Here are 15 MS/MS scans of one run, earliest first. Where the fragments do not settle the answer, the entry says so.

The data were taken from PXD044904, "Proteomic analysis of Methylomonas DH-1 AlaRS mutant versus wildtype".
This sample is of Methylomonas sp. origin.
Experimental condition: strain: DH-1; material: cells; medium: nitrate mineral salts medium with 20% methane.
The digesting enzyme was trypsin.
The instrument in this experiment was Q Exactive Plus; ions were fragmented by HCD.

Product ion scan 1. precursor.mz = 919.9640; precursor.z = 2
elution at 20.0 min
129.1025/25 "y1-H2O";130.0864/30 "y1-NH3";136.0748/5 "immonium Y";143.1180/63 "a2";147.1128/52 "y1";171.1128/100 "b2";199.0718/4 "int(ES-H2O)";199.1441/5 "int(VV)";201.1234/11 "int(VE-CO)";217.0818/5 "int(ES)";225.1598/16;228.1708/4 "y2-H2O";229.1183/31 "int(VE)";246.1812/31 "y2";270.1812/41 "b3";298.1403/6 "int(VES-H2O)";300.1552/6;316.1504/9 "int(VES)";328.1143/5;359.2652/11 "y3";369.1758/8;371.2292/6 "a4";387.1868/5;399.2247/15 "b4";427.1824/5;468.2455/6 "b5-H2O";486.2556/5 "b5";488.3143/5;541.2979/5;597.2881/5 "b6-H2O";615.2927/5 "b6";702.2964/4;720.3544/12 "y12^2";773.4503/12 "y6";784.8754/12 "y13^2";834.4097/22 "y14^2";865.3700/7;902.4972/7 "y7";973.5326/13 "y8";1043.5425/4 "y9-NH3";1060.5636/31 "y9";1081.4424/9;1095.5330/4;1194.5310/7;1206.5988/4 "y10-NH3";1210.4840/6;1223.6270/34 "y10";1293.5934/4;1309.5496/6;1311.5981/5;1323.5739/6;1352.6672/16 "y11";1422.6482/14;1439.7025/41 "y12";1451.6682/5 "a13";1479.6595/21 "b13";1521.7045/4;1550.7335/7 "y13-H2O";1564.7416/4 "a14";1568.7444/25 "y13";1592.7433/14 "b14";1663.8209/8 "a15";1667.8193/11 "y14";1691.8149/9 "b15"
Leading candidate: AVVESEYSAEREELVK isolated at M+1 (0.99)
Modifications: none
Cleavages seen: 12 of 15
Residues the ladder does not order: A1-V2, R11-E13

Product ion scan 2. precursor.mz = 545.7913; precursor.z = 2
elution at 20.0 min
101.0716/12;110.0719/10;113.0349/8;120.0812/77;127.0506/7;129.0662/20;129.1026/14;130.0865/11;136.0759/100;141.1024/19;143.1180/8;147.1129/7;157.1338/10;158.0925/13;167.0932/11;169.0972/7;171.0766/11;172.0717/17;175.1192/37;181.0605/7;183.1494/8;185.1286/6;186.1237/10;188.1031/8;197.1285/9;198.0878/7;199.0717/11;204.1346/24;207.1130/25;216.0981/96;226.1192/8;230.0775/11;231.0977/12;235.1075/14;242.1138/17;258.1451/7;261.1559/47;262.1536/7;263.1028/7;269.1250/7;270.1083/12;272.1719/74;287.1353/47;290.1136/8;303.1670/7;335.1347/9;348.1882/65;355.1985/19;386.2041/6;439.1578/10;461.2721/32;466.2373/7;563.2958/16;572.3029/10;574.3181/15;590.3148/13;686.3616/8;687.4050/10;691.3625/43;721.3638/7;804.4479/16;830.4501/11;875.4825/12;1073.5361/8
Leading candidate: no peptide assigned

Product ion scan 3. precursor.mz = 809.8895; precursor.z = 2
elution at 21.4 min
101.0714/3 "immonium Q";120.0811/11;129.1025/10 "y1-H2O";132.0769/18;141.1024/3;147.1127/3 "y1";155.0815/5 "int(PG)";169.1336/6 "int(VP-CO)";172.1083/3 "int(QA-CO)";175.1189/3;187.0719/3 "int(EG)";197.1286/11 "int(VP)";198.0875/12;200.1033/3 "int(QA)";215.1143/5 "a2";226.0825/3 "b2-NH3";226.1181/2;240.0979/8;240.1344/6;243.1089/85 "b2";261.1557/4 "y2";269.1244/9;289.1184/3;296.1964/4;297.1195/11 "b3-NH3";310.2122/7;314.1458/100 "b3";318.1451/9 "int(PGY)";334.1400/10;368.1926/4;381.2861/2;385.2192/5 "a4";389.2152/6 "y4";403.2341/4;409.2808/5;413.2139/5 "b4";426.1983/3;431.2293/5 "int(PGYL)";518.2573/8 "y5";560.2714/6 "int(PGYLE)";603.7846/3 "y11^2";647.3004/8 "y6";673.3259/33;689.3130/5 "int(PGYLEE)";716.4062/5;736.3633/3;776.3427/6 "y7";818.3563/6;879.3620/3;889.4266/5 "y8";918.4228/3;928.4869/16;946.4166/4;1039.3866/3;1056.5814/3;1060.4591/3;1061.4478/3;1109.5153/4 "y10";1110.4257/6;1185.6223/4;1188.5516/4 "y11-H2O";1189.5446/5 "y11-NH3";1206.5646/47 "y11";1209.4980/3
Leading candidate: [Carbamidomethyl]-GQAVPGYLEEEGANK (0.75)

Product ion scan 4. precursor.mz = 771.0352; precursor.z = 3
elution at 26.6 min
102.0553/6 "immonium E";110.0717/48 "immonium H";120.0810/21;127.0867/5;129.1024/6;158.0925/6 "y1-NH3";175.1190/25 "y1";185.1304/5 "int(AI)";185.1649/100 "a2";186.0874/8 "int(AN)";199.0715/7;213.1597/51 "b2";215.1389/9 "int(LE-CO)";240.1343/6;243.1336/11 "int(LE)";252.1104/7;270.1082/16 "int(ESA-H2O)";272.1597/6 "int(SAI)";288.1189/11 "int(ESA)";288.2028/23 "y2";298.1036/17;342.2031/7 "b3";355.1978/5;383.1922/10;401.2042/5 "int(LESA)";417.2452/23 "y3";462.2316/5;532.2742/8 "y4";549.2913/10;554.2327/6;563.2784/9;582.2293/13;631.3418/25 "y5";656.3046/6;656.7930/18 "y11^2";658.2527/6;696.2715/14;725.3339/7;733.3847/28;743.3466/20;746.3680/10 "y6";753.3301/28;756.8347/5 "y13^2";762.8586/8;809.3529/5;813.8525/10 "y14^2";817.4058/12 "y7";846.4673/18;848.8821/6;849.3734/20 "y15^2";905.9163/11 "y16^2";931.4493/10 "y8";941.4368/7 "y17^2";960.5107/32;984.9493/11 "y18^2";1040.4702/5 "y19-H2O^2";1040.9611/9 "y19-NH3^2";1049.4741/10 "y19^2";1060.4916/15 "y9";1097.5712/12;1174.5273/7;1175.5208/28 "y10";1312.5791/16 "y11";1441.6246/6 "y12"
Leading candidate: VLESAIANAEHN[Deamidated]ENADVDELR isolated at M+1 (0.90)
Modifications: deamidation on N12
Cleavages seen: 19 of 20
Residues the ladder does not order: V1-L2

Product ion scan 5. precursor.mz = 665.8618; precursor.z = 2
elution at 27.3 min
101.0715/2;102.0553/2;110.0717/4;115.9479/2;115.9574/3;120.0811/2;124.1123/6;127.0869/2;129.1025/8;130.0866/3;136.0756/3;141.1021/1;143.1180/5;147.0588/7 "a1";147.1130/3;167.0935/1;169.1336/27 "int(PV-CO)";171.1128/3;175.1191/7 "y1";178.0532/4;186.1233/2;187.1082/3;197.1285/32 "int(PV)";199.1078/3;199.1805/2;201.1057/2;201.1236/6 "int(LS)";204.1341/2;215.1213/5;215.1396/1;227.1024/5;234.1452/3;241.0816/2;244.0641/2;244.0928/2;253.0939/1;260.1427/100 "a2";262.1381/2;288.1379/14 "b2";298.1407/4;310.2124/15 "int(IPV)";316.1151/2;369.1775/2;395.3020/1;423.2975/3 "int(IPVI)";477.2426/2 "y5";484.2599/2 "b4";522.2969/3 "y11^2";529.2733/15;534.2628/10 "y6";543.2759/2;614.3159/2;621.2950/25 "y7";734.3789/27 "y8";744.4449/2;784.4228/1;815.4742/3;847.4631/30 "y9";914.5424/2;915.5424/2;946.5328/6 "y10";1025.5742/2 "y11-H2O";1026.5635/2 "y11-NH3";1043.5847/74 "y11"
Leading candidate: [Carbamyl]-MIPVILSGGSGTR (0.75)

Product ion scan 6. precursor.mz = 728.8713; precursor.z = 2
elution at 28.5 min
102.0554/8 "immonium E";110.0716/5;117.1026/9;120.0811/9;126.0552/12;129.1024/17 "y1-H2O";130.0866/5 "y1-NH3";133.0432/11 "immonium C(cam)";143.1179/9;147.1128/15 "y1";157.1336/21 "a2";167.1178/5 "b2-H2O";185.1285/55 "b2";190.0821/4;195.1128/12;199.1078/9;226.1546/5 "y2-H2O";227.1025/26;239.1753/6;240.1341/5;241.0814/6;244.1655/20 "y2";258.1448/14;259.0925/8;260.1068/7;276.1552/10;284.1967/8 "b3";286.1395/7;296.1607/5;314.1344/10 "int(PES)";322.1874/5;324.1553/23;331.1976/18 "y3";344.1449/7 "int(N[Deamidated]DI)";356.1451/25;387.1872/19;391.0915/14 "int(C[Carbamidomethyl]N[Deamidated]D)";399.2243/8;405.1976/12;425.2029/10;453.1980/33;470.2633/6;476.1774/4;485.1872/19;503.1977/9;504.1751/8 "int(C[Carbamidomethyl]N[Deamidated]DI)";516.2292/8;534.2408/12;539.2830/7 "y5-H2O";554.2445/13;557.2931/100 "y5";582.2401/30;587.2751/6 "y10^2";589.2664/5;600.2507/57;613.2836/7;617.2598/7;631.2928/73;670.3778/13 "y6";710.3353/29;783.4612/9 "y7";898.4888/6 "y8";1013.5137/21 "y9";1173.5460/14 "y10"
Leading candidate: IAVC[Carbamidomethyl]N[Deamidated]DIIPESPK (0.99)
Modifications: carbamidomethylation on C4 and deamidation on N5
Cleavages seen: 10 of 12
Residues the ladder does not order: I1-A2, P9-E10

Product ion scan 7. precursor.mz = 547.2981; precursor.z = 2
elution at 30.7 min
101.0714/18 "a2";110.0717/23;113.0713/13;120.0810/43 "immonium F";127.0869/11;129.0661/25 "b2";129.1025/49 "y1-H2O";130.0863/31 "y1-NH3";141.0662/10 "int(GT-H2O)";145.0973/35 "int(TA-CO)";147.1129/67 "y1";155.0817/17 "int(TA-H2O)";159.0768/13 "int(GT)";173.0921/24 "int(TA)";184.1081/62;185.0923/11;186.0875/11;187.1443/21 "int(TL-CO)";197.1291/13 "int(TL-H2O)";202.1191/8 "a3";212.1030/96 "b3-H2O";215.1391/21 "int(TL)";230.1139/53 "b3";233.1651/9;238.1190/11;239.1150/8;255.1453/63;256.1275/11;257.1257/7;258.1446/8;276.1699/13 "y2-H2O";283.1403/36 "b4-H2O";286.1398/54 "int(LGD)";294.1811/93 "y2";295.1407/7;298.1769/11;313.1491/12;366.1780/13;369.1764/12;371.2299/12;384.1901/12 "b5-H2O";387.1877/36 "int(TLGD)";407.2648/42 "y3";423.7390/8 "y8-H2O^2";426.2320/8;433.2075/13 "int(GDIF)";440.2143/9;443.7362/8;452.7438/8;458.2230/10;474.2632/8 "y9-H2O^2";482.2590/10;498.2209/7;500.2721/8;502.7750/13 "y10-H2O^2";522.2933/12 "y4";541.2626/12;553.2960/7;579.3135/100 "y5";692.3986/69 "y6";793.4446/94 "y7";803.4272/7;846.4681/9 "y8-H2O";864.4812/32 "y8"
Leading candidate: AGTATLGDIFK (0.99)
Modifications: none
Cleavages seen: 9 of 10
Residues the ladder does not order: A1-G2

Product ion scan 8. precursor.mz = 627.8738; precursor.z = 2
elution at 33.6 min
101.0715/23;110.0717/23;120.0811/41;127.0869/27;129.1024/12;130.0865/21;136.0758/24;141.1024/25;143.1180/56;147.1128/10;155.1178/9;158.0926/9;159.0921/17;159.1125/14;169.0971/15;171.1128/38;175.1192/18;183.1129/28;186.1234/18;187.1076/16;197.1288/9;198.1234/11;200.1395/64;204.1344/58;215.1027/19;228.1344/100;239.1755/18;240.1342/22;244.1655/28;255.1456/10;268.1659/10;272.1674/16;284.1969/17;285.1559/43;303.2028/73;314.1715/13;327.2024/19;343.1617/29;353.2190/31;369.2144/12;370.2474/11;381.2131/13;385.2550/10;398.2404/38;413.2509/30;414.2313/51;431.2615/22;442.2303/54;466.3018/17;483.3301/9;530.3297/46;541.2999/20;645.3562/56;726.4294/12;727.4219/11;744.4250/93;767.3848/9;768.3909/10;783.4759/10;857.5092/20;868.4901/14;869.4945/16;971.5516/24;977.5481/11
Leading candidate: unidentified

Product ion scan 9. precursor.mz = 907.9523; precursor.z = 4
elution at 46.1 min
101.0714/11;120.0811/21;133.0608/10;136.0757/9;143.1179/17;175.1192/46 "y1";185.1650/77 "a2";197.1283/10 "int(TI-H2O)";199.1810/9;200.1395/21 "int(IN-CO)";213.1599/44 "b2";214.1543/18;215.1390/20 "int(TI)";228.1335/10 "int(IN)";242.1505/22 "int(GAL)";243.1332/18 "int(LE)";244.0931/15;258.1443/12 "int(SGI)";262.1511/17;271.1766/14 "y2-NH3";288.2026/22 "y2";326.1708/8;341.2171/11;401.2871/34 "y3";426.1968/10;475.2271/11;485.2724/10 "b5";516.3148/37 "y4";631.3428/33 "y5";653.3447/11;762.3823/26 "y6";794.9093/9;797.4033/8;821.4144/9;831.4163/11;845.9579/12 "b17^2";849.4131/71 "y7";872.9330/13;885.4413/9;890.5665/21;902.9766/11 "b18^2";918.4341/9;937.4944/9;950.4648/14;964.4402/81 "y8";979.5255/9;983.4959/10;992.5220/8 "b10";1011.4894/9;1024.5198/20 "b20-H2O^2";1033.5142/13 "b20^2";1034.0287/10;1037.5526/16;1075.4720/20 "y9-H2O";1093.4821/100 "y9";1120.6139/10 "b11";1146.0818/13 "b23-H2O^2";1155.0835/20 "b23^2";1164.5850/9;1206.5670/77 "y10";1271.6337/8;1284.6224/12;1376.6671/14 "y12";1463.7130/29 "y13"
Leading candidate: IVSNAGALEHKPATSTINC[Carbamidomethyl]TVSGIIEDSMDDILR isolated at M+1 (0.80); alternatively IVSNAGALEHKPATSTIN[Deamidated]C[Carbamidomethyl]TVSGIIEDSMDDILR (0.15)

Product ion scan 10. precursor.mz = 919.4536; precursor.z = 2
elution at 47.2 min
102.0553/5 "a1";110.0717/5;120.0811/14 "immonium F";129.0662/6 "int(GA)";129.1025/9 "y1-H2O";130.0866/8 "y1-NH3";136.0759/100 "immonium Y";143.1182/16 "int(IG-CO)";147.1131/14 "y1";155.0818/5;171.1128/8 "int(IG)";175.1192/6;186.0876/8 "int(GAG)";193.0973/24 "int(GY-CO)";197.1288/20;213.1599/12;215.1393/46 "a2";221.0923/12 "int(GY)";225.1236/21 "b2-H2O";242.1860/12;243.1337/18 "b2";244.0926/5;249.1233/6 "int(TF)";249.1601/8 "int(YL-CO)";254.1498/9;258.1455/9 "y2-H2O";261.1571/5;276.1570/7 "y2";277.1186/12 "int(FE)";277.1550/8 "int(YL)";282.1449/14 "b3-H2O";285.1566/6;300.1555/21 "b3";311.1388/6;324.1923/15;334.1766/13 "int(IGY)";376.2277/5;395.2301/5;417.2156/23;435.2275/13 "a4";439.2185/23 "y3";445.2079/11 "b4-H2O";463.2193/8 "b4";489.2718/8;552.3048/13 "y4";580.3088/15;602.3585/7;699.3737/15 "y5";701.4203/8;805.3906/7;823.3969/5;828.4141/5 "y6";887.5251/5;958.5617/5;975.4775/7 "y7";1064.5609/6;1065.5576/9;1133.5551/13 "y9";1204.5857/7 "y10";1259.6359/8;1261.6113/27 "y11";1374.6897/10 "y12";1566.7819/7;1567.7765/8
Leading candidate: EIGYLGAGTFEFLYEK isolated at M+1 (0.99)
Modifications: none
Cleavages seen: 13 of 15
Residues the ladder does not order: E1-I2, G8-T9

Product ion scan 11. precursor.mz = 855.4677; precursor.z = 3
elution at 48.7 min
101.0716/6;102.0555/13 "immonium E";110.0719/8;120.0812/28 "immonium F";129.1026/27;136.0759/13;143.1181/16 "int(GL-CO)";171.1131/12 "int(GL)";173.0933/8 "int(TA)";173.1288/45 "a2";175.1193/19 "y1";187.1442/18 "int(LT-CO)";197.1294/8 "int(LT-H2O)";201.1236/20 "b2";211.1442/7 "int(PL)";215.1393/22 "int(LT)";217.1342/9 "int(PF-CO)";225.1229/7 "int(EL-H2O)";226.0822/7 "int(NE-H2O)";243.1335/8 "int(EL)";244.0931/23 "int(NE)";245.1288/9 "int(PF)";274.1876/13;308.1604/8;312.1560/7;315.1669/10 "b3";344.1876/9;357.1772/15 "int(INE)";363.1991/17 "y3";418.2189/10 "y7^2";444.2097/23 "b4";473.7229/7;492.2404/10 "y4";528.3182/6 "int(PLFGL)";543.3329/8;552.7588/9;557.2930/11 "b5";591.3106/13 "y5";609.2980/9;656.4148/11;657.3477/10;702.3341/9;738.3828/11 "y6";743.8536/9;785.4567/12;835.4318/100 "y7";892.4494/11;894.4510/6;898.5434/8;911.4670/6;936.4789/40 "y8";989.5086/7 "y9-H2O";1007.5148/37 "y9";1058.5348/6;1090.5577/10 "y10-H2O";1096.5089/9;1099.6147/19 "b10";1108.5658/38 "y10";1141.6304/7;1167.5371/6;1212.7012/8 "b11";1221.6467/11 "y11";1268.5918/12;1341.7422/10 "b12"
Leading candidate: SINELKPLFGLELTATPFVESTR isolated at M+2 (0.99)
Modifications: none
Cleavages seen: 16 of 22
Residues the ladder does not order: S1-I2, K6-G10, S21-T22

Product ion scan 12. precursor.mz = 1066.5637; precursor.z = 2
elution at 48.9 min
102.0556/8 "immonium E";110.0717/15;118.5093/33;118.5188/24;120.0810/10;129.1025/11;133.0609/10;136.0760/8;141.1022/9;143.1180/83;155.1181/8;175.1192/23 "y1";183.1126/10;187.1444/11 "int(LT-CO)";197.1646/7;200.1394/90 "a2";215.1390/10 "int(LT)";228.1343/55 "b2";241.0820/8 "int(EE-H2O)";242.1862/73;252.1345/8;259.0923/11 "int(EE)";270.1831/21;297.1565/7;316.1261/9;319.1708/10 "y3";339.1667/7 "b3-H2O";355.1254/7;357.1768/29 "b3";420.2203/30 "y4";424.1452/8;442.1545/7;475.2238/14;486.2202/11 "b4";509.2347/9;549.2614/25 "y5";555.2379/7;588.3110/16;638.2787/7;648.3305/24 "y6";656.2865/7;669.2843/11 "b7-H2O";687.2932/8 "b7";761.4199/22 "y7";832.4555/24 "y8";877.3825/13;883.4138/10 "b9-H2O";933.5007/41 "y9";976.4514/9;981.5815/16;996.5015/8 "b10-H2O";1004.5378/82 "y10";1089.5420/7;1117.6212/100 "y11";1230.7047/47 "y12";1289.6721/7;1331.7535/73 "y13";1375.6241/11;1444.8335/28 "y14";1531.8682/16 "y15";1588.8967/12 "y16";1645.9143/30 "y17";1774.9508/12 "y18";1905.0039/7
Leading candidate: NIEEGGSLTIIATALVETGSR isolated at M+1 (0.99)
Modifications: none
Cleavages seen: 18 of 20
Residues the ladder does not order: N1-I2, G19-S20

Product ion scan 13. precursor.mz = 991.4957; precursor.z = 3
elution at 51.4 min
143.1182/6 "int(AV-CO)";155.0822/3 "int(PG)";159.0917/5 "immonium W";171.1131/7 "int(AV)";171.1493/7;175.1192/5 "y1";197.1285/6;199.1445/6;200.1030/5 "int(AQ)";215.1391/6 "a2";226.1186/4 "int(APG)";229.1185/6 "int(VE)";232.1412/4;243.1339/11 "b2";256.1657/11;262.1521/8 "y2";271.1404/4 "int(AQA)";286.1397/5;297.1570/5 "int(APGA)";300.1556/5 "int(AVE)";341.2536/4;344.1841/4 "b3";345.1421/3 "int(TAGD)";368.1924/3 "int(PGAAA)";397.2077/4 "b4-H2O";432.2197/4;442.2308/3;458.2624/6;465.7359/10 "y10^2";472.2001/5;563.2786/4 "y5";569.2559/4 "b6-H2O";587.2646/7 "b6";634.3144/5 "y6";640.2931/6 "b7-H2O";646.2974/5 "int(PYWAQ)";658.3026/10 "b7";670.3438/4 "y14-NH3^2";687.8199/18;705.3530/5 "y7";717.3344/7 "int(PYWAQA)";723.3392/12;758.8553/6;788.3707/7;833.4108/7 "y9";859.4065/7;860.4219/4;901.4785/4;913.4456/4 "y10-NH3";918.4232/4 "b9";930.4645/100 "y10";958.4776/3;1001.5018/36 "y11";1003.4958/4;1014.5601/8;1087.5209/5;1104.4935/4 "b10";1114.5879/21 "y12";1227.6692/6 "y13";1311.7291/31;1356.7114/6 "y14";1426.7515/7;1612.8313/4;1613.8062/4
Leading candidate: IETAGDAPYWAQAAAVEILAPGAAAATESR isolated at M+1 (0.99)
Modifications: none
Cleavages seen: 17 of 29
Residues the ladder does not order: I1-E2, A4-D6, P8-Y9, A11-V16, G22-A23, A26-E28

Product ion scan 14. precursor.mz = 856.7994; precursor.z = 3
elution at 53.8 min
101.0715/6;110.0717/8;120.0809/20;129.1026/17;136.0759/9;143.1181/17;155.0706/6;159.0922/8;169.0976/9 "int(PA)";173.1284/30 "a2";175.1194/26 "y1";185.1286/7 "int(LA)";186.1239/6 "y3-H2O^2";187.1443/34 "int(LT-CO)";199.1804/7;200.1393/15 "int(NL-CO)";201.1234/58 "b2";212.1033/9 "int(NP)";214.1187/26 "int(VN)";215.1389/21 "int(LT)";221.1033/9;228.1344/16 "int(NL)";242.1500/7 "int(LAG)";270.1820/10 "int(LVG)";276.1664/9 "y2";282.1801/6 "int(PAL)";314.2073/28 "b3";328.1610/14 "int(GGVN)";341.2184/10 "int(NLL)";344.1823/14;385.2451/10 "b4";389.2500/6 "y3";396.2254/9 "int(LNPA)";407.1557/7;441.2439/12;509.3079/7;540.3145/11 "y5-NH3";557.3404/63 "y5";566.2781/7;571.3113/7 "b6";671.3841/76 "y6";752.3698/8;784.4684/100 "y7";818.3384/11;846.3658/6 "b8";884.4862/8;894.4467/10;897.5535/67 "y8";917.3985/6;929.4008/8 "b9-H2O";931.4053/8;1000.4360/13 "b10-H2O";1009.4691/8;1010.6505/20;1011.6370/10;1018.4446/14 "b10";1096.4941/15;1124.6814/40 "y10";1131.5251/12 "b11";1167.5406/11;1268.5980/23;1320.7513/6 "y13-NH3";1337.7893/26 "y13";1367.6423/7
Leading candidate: SLLAGEC[Carbamidomethyl]DTALVGGVNLLLNPALTR isolated at M+1 (0.99)
Modifications: carbamidomethylation on C7
Cleavages seen: 16 of 24
Residues the ladder does not order: S1-L2, G5-E6, C7-D8, T9-A10, G13-V15, N16-L17, P21-A22

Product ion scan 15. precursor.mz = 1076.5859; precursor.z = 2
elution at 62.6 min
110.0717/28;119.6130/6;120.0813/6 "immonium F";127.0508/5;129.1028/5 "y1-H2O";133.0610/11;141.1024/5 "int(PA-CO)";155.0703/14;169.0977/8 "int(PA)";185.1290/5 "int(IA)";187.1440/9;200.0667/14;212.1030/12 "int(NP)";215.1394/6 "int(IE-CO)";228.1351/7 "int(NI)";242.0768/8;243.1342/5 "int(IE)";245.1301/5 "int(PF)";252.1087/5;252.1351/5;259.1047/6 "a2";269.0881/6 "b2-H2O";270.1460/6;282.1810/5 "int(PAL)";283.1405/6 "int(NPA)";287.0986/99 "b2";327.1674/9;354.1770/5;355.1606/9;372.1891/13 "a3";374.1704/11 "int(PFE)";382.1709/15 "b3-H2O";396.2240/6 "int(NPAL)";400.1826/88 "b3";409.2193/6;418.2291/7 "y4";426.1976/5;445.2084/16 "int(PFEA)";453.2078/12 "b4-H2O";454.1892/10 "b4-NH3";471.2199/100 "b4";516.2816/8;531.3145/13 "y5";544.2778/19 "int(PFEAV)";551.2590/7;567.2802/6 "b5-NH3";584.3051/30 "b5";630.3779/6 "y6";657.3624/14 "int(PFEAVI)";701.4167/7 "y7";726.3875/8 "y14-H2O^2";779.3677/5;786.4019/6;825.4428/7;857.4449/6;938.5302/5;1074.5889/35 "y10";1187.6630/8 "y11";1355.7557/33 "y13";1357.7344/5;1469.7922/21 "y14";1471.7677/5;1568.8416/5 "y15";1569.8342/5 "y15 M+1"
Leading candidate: [Carbamidomethyl]-DNIALVNPALPFEAVIEAAK (0.65); alternatively D[Carbamidomethyl]NIALVNPALPFEAVIEAAK (0.10)